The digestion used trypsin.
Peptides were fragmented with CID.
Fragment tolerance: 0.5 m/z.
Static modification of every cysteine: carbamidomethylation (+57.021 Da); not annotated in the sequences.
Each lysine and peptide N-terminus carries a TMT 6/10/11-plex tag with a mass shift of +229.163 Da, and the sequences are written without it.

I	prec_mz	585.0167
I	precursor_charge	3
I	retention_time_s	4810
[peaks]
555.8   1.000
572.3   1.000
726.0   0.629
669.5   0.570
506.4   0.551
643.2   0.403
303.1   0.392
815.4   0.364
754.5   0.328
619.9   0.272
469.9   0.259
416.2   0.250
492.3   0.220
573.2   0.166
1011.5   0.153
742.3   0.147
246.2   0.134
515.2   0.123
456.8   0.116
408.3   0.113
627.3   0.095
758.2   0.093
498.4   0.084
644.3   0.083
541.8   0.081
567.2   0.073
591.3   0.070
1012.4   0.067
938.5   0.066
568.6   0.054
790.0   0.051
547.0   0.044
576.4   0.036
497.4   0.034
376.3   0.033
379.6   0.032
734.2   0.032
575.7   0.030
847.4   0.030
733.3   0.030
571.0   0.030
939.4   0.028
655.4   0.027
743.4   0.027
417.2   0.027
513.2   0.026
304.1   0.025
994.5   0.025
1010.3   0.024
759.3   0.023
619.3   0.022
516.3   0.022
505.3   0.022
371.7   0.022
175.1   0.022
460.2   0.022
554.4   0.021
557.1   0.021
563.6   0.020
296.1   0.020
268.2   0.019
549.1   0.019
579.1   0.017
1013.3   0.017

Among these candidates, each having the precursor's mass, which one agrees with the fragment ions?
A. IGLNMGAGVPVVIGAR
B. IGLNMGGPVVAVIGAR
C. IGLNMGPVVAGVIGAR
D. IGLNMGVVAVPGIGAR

Option C, IGLNMGPVVAGVIGAR. The number of matched b and y ions is 13 for A, 13 for B, 18 for C and 14 for D.

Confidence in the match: 0.99
What each peak is: y1 at 175.1 | y2 at 246.2 | y3 at 303.1 | y8++ at 371.7 | b6++ at 408.3 | y4 at 416.2 | y4 13C at 417.2 | b7++ at 456.8 | y10++ at 469.9 | y11++ at 498.4 | b8++ at 506.4 | b3 at 513.2 | y5 at 515.2 | y5 13C at 516.3 | b9++ at 555.8 | y6 at 572.3 | y6 13C at 573.2 | b10++ at 591.3 | b11++ at 619.9 | b4 at 627.3 | y7 at 643.2 | y7 13C at 644.3 | b12++ at 669.5 | b13++ at 726.0 | y8 at 742.3 | y8 13C at 743.4 | b14++ at 754.5 | b5 at 758.2 | b5 13C at 759.3 | b15++ at 790.0 | b6 at 815.4 | y10 at 938.5 | y10 13C at 939.4 | b8-NH3 at 994.5 | b8 at 1011.5 | b8 13C at 1012.4